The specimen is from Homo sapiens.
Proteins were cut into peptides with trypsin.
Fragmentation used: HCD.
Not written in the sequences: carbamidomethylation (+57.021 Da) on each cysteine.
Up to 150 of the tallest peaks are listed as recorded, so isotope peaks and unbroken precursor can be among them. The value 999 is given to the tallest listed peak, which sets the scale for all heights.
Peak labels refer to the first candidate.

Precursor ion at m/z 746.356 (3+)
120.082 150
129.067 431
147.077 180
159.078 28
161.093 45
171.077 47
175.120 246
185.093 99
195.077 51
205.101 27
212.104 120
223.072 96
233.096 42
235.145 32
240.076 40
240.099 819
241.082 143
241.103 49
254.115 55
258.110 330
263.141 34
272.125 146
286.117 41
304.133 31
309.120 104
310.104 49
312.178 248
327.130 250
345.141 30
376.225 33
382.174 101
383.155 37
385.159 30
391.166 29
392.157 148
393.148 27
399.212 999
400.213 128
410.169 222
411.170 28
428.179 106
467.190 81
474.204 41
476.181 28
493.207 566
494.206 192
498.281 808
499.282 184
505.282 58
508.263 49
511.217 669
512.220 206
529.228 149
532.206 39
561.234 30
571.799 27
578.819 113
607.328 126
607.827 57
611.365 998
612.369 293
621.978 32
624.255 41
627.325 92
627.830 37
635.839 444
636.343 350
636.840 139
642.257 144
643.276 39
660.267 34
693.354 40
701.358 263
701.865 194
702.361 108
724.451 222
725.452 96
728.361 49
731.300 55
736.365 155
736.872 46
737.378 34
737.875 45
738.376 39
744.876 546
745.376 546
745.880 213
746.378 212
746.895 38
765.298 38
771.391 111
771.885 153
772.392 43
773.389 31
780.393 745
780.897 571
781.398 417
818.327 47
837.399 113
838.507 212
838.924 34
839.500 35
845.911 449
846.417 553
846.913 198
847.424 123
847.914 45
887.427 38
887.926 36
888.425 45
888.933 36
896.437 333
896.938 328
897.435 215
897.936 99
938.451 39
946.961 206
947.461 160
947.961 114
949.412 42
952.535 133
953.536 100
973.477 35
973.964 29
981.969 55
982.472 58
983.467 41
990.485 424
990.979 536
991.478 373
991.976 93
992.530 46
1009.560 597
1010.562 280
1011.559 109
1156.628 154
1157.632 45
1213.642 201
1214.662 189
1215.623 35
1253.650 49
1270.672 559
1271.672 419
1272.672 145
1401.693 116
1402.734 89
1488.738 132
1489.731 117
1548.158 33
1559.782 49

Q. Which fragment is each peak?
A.
* 120.08 = immonium F
* 159.08 = int AS
* 175.12 = y1
* 205.10 = int TM-CO
* 233.10 = int TM
* 240.10 = b2-H2O
* 241.08 = b2-NH3
* 241.10 = b2-H2O isotope
* 258.11 = b2
* 286.12 = int GNN
* 304.13 = int TMA
* 312.18 = y2
* 327.13 = b3-H2O
* 345.14 = b3
* 391.17 = int TMAS
* 399.21 = y3
* 400.21 = y3 isotope
* 428.18 = b4-H2O
* 498.28 = y4
* 499.28 = y4 isotope
* 505.28 = y9 2+
* 529.23 = b5-H2O
* 578.82 = y10 2+
* 607.33 = y11 2+
* 607.83 = y11 2+ isotope
* 611.37 = y5
* 612.37 = y5 isotope
* 627.33 = y12-NH3 2+
* 627.83 = y12-NH3 2+ isotope
* 635.84 = y12 2+
* 636.34 = y12 2+ isotope
* 636.84 = y12 2+ 2nd isotope
* 660.27 = b6-H2O
* 701.36 = y13 2+
* 701.87 = y13 2+ isotope
* 702.36 = y13 2+ 2nd isotope
* 724.45 = y6
* 725.45 = y6 isotope
* 731.30 = b7-H2O
* 736.37 = y14-NH3 2+
* 736.87 = y14-NH3 2+ isotope
* 737.38 = y14-NH3 2+ 2nd isotope
* 737.88 = y14-NH3 2+ 3rd isotope
* 771.39 = y15-H2O 2+
* 771.89 = y15-NH3 2+
* 772.39 = y15-NH3 2+ isotope
* 780.39 = y15 2+
* 780.90 = y15 2+ isotope
* 781.40 = y15 2+ 2nd isotope
* 837.40 = y16-NH3 2+
* 845.91 = y16 2+
* 846.42 = y16 2+ isotope
* 846.91 = y16 2+ 2nd isotope
* 887.43 = y17-H2O 2+
* 887.93 = y17-H2O 2+ isotope
* 888.43 = y17-H2O 2+ 2nd isotope
* 888.93 = y17-H2O 2+ 3rd isotope
* 896.44 = y17 2+
* 896.94 = y17 2+ isotope
* 897.44 = y17 2+ 2nd isotope
* 897.94 = y17 2+ 3rd isotope
* 938.45 = y18-NH3 2+
* 946.96 = y18 2+
* 947.46 = y18 2+ isotope
* 947.96 = y18 2+ 2nd isotope
* 952.54 = y8
* 953.54 = y8 isotope
* 981.97 = y19-NH3 2+
* 982.47 = y19-NH3 2+ isotope
* 990.49 = y19 2+
* 990.98 = y19 2+ isotope
* 991.48 = y19 2+ 2nd isotope
* 991.98 = y19 2+ 3rd isotope
* 992.53 = y9-NH3
* 1009.56 = y9
* 1010.56 = y9 isotope
* 1011.56 = y9 2nd isotope
* 1156.63 = y10
* 1157.63 = y10 isotope
* 1213.64 = y11
* 1253.65 = y12-NH3
* 1270.67 = y12
* 1271.67 = y12 isotope
* 1272.67 = y12 2nd isotope
* 1488.74 = y14
* 1489.73 = y14 isotope
* 1559.78 = y15

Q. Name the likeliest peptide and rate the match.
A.
- EQSTTMASMGGFGNNIIVSHR, probability 99%

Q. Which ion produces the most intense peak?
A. The peak at m/z 399.212 comes from y3, that is, the last 3 residues (SHR), charge 1+.

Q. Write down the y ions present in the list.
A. y1, y2, y3, y4, y5, y6, y8, y9, y10, y11, y12, y13, y14, y15, y16, y17, y18 and y19.

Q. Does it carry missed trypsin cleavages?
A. No missed cleavages.

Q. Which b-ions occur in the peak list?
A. b2 and b3.